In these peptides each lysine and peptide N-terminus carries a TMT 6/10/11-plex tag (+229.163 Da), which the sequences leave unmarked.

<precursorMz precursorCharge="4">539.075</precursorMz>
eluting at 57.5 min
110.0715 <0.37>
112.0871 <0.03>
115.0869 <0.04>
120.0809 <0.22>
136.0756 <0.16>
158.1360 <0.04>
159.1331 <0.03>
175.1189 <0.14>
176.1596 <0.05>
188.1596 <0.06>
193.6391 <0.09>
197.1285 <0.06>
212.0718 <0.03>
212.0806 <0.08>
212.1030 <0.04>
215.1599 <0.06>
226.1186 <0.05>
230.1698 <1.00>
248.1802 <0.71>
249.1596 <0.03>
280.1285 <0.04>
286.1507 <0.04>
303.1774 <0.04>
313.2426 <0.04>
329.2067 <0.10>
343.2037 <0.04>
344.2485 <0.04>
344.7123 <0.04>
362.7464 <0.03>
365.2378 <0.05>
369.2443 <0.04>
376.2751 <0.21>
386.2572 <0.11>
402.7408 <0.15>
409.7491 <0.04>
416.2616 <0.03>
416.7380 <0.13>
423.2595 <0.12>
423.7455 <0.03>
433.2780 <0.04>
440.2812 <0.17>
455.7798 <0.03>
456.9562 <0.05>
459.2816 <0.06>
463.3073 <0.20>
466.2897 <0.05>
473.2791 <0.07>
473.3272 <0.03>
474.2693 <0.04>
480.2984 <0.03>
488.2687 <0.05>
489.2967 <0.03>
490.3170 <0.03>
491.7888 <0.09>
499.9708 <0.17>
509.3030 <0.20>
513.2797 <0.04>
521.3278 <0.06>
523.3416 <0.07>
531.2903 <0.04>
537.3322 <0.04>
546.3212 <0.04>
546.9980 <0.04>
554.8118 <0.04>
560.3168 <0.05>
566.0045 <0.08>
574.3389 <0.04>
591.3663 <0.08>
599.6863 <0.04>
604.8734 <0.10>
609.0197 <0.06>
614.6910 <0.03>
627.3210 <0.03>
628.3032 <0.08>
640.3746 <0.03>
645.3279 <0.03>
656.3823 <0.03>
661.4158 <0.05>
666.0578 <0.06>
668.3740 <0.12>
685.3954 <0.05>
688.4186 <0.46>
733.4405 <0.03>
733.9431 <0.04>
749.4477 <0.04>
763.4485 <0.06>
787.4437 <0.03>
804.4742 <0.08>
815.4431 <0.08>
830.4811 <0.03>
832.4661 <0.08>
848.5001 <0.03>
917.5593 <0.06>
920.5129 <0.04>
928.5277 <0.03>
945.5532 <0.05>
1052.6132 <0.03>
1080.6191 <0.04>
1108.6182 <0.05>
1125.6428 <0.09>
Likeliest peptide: RAPMFIYKPQSK
Confidence in the match: confident
Lower-ranked matches: n/a
Modifications: only the fixed ones; Chemical formula: C92[13C]12H168N21[15N]3O22S; Calculated mass: 2152.2799 Da; Matched intensity: 46%; Backbone bonds with an ion: 9 of 11; Protein: Myotilin (MYOT, A0A9L0SLA5); Species: Equus caballus
Explained peaks: 230.1698 is whole tag | 688.4186 is y4 | 120.0809 is Imm-F | 376.2751 is y1 | 463.3073 is y2 | 440.2812 is b2-NH3 | 136.0756 is Imm-Y | 416.7380 is b5 2+ | 668.3740 is b4-NH3 | 604.8734 is y6 2+ | 193.6391 is b1 2+ | 815.4431 is b5-NH3 | 591.3663 is y3 | 804.4742 is a5 | 832.4661 is b5 | 523.3416 is y5 2+ | 473.2791 is b6 2+ | 917.5593 is a6 | 661.4158 is y7 2+ | 1108.6182 is b7 | 685.3954 is b4 | 945.5532 is b6 | 537.3322 is b3-NH3 | 574.3389 is y3-NH3 | 1080.6191 is a7 | 554.8118 is b7 2+ | 733.9431 is b8 2+ isotope | 344.7123 is y4 2+ | 343.2037 is b4 2+ | 489.2967 is b8 3+ | 733.4405 is b8 2+ | 112.0871 is Imm-R-NH3 | 928.5277 is b6-NH3

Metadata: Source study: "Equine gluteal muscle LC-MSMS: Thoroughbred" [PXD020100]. Species of origin: Equus caballus. The study asks which muscle proteins and pathways underlie susceptibility to recurrent exertional rhabdomyolysis in Thoroughbred racehorses. Gluteus medius biopsies from race-trained mares taken after exercise were compared between healthy controls and RER-susceptible horses (between episodes) by TMT-labelled quantitative proteomics; dantrolene-treated susceptible horses were studied by RNA-seq. The single deposited run is a merged TMT11 multiplex containing all samples. The sample: strain: Thoroughbred; material: gluteus medius muscle; mixed groups: 5 RER-susceptible and 5 control horses in one TMT11 multiplex. Enzyme used for proteolysis: trypsin. Analysis was carried out on Q Exactive HF.